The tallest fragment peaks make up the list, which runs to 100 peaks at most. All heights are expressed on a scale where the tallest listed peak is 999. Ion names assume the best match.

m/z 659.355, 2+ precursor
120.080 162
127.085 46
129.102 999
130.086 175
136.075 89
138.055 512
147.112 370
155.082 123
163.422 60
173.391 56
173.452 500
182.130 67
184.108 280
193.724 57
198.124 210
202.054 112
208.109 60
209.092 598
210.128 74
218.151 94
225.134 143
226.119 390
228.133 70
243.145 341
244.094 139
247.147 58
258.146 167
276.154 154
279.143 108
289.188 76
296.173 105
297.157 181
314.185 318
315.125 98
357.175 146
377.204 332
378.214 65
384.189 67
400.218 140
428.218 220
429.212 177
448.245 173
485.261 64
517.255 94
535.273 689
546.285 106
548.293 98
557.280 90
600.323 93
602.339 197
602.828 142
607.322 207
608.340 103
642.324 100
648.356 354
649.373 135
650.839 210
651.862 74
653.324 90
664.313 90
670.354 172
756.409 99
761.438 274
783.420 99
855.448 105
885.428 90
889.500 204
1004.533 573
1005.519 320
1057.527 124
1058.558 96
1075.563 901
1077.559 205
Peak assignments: {"y1+ +K": 147.11, "y2+ +E": 276.15, "y3+ +T": 377.20, "y4+ +A": 448.25, "y5+ +S": 535.27, "y6+ +I": 648.36, "y7+ +L": 761.44, "y8+ +Q": 889.50, "y9+ +D": 1004.53, "y10+ +A": 1075.56, "y11++ +K": 602.34, "b2+ +NK": 243.15, "b3+ +A": 314.19, "b4+ +D": 429.21, "b6+ +QL": 670.35, "y1-H2O+": 129.10, "y1-NH3+": 130.09, "y2-H2O+": 258.15, "y5-H2O+": 517.26, "b2-H2O+": 225.13, "b2-NH3+": 226.12, "b3-H2O+": 296.17, "b3-NH3+": 297.16, "b6-NH3+": 653.32, "p-NH3++": 650.84, "int. DQ": 244.09, "int. DQL": 357.18, "int. ADQL": 428.22}
Rank 1: NKADQLISATEK
Match probability: 0.99
Molecular formula: C55H96N16O21
Backbone bonds with an ion: 11 of 11
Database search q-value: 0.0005
Protein: Chaperone protein DnaK (dnaK, Q8RH05)
Protein positions: 508-519
Taxon: Fusobacterium nucleatum
Neutral mass: 1316.695 Da
Order taken from the database: none

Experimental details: The specimen is from Fusobacterium nucleatum subsp. nucleatum ATCC 23726. Experimental condition: strain: ATCC 23726. The digesting enzyme was trypsin. Instrument: Orbitrap Fusion, HCD.